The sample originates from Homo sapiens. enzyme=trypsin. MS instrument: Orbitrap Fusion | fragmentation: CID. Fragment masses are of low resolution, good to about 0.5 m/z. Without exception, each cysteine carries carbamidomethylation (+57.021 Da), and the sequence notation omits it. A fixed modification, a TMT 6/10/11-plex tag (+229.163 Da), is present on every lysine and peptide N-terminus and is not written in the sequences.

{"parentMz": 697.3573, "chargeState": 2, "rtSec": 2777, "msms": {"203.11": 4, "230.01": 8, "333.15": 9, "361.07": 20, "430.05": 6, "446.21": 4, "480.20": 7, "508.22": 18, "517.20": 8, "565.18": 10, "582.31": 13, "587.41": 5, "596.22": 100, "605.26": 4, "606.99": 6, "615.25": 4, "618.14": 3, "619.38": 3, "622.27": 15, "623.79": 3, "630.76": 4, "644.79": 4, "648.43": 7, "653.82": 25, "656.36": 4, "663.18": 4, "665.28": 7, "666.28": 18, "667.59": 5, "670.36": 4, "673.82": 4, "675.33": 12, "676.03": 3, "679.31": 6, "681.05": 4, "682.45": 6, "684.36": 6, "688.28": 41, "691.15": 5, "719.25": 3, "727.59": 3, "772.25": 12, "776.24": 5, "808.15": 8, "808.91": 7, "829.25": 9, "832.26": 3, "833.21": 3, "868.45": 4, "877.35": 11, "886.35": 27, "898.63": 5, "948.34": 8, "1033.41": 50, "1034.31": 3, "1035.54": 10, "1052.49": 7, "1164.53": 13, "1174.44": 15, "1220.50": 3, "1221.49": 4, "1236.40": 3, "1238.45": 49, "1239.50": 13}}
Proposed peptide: MFGGPGTASRPS
Chance of being right: 0.99
Modified residues: only the fixed ones; Chemical formula: C57[13C]4H97N16[15N]O18S; Theoretical neutral mass: 1392.7023 Da; Precursor mass error: -1.6 ppm; Share of listed intensity explained: 58%; Measured neutral mass: 1392.700 Da; Order not fixed by the main ion series: P11-S12
Matched peaks:
y2 203.11
a1 333.15
b1 361.07
y4 446.21
a2 480.20
b2 508.22
y5 517.20
b3 565.18
b10(2+) 596.22
y6 618.14
b4 622.27
y7 675.33
prec-H2O(2+) 688.28
b5 719.25
y8 772.25
b6 776.24
y9 829.25
b7 877.35
y10 886.35
b8 948.34
y11 1033.41
y11+i 1034.31
b9 1035.54
b10-NH3 1174.44